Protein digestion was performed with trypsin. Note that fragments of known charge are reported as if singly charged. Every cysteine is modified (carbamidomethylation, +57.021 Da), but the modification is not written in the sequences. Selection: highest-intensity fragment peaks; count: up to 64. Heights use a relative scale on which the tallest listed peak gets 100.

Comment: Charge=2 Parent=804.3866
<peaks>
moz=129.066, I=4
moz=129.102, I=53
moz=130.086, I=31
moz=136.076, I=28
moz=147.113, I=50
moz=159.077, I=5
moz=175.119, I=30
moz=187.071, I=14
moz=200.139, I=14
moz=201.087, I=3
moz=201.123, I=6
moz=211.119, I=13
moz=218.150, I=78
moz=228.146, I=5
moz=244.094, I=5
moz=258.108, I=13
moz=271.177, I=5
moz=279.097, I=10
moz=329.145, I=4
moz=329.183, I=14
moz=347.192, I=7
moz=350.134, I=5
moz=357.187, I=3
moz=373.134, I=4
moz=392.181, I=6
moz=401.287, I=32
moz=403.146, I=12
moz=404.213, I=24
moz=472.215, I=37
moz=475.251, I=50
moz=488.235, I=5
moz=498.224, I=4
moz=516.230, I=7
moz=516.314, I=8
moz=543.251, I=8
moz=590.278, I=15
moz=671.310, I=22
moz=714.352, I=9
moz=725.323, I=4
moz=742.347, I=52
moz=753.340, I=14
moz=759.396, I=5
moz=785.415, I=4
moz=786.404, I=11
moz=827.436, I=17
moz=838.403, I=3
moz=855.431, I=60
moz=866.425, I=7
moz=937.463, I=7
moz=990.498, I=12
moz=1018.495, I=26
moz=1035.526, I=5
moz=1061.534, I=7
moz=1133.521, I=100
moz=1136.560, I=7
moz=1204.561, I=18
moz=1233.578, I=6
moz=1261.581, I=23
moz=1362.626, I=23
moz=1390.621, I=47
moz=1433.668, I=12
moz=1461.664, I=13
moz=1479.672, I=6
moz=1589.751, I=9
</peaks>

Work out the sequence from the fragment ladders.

From precursor m/z 804.3866 and charge 2+, the neutral mass comes to 1606.759 Da.

y ladder from the C-terminus, baseline water + proton = 19.018:
y1 147.113: +128.095 = K
y2 218.150: +71.037 = A
y3 347.192: +129.042 = E
y4 404.213: +57.021 = G
y5 475.251: +71.038 = A
y6 590.278: +115.027 = D
y7 753.340: +163.062 = Y
y8 866.425: +113.085 = L/I
y9 937.463: +71.038 = A
y11 1136.560: +199.097 = a gap that may be A + Q (this step gives no order)
End of the y ladder to MH+: 471.21 = an open gap

In the b series, reading runs from the N-terminus and begins at a proton (1.007):
b2 228.146: +227.139 = a gap that may be A + R, or L/I + N, or Q + V (this step gives no order)
b3 357.187: +129.041 = E
b4 472.215: +115.028 = D
b5 543.251: +71.036 = A
b6 671.310: +128.059 = Q
b7 742.347: +71.037 = A
b8 855.431: +113.084 = L/I
b9 1018.495: +163.064 = Y
b10 1133.521: +115.026 = D
b11 1204.561: +71.040 = A
b12 1261.581: +57.020 = G
b13 1390.621: +129.040 = E
b14 1461.664: +71.043 = A
Difference between MH+ less water and the last b ion: 128.09 = K

That gives {227.139}EDAQALYDAGEAK; these steps do not settle the rest. Leu and Ile weigh the same, so both are written L.

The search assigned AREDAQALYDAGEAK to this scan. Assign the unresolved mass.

227.139 = AR (calculated 227.138)
Peptide mass: 1606.759 Da (calculated).

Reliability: confident
Peak labels: 147.11 y1 +K, 218.15 y2 +A, 347.19 y3 +E, 404.21 y4 +G, 475.25 y5 +A, 590.28 y6 +D, 753.34 y7 +Y, 866.43 y8 +L, 937.46 y9 +A, 1136.56 y11 +AQ, 228.15 b2 +AR, 357.19 b3 +E, 472.22 b4 +D, 543.25 b5 +A, 671.31 b6 +Q, 742.35 b7 +A, 855.43 b8 +L, 1018.50 b9 +Y, 1133.52 b10 +D, 1204.56 b11 +A, 1261.58 b12 +G, 1390.62 b13 +E, 1461.66 b14 +A, 129.10 y1-H2O, 130.09 y1-NH3, 200.14 y2-H2O, 201.12 y2-NH3, 329.18 y3-H2O, 1233.58 y12-H2O, 1362.63 y13-H2O, 211.12 b2-NH3, 725.32 b7-NH3, 838.40 b8-NH3, 714.35 a7, 827.44 a8, 990.50 a9, 1433.67 a14, 129.07 internal AG, 159.08 internal DA-CO, 187.07 internal DA, 201.09 internal EA, 244.09 internal DAG, 258.11 internal AGE, 279.10 internal YD, 329.15 internal AGEA, 350.13 internal YDA, 373.13 internal DAGE, 392.18 internal LYD, 136.08 immonium Y